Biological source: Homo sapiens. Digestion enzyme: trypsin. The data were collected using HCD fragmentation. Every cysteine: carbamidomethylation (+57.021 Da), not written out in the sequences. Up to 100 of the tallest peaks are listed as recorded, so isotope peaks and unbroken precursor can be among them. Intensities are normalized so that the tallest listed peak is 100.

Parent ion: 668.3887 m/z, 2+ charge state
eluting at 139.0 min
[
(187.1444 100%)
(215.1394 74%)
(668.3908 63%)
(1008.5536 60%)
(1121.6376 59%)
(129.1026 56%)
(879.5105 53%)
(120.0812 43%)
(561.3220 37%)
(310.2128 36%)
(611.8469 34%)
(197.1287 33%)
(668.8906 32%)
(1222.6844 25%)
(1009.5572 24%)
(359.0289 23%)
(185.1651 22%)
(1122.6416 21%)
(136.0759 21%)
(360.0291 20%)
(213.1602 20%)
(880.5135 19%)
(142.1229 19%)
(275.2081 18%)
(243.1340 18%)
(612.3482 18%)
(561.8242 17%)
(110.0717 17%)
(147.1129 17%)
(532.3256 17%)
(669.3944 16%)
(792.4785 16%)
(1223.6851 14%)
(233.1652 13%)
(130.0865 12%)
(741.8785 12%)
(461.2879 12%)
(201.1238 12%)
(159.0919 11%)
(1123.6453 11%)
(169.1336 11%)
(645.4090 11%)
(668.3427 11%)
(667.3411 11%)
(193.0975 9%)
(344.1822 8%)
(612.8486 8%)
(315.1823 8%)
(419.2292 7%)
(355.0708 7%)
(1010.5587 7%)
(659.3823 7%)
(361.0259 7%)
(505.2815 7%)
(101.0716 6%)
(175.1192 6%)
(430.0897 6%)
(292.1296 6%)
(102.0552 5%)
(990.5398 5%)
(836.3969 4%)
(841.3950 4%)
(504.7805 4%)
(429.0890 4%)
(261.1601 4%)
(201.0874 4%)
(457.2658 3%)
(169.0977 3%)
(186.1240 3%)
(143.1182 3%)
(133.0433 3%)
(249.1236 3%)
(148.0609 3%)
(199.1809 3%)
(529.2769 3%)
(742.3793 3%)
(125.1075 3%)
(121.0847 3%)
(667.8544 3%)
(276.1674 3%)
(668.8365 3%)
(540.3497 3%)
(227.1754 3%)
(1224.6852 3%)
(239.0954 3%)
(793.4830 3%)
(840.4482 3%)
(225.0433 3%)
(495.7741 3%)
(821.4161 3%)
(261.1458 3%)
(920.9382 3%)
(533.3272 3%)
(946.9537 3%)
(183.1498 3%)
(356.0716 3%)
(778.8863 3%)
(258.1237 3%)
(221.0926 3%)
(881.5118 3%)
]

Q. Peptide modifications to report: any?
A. None.

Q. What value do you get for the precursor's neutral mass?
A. 1334.763 Da; that is (m/z − 1.00728) times 2.

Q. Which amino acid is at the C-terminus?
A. Lysine, symbol K.

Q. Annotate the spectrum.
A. 102.0552 [imm(E)]; 120.0812 [imm(F)]; 121.0847 [imm(F) 13C]; 129.1026 [y1-H2O]; 130.0865 [y1-NH3]; 147.1129 [y1]; 159.0919 [imm(W)]; 187.1444 [a2]; 197.1287 [b2-H2O]; 215.1394 [b2]; 233.1652 [int. FL-CO]; 243.1340 [int. LE]; 258.1237 [int. AW]; 261.1601 [int. FL]; 275.2081 [y2]; 310.2128 [b3-H2O]; 315.1823 [int. WK]; 344.1822 [int. TLE]; 419.2292 [int. SFLA]; 457.2658 [b4]; 461.2879 [y3]; 495.7741 [y8-H2O^2]; 504.7805 [y8^2]; 532.3256 [y4]; 533.3272 [y4 13C]; 561.3220 [y9^2]; 561.8242 [y9^2 13C]; 611.8469 [y10^2]; 612.3482 [y10^2 13C]; 612.8486 [y10^2 13C2]; 645.4090 [y5]; 659.3823 [precursor-H2O^2]; 668.3908 [precursor^2]; 668.8906 [precursor^2 13C]; 669.3944 [precursor^2 13C2]; 792.4785 [y6]; 793.4830 [y6 13C]; 879.5105 [y7]; 880.5135 [y7 13C]; 881.5118 [y7 13C2]; 990.5398 [y8-H2O]; 1008.5536 [y8]; 1009.5572 [y8 13C]; 1010.5587 [y8 13C2]; 1121.6376 [y9]; 1122.6416 [y9 13C]; 1123.6453 [y9 13C2]; 1222.6844 [y10]; 1223.6851 [y10 13C]; 1224.6852 [y10 13C2]

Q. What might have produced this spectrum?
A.
- ITLESFLAWKK - 0.99

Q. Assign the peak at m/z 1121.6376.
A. m/z 1121.6376 is labelled y9, which refers to the last 9 residues (LESFLAWKK), charge 1+.

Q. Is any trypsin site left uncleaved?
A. 1 missed: after K10.